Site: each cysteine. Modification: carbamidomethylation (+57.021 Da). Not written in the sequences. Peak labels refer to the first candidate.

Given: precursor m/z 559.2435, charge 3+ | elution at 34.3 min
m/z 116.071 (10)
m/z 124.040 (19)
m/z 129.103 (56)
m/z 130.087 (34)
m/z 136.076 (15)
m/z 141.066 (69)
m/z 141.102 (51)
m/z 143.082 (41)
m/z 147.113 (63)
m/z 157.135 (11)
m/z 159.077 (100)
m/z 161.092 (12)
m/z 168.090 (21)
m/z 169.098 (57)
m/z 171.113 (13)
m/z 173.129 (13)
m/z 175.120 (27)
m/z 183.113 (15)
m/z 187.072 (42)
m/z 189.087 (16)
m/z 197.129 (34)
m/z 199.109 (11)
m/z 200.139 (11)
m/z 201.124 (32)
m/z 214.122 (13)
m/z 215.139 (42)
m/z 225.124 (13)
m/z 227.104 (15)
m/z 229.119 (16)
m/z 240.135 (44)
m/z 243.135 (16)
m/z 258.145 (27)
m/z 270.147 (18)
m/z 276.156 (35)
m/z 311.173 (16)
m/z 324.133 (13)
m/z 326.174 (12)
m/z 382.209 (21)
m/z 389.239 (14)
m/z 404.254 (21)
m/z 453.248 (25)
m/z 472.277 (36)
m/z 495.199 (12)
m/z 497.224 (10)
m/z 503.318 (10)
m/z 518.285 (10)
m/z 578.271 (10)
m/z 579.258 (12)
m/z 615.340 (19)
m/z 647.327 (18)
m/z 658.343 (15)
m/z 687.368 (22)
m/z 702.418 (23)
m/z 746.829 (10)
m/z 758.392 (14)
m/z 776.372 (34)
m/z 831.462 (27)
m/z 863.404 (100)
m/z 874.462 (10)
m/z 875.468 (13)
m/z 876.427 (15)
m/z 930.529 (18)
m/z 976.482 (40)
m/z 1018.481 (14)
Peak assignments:
147.11,y1 +K
276.16,y2 +E
472.28,y4 +PV
687.37,y7 +GAS
497.22,y16+++
187.07,b2 +GE
129.10,y1-H2O
130.09,y1-NH3
258.15,y2-H2O
159.08,a2
240.14,internal-PAA
311.17,internal-PAAA
326.17,internal-PVE
382.21,internal-PAAAA
453.25,internal-PAAAAA
Candidate: GEPAAAAAPEAGASPVEK with an iron(III) ion in place of three protons (+52.911 Da); the site is not settled (low, 40%)
Observed mass: 1674.709 Da

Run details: The analysed material came from Homo sapiens. Sample conditions: time: 1 h; method: label-free. The proteins were cleaved with trypsin. Fragmentation used: HCD.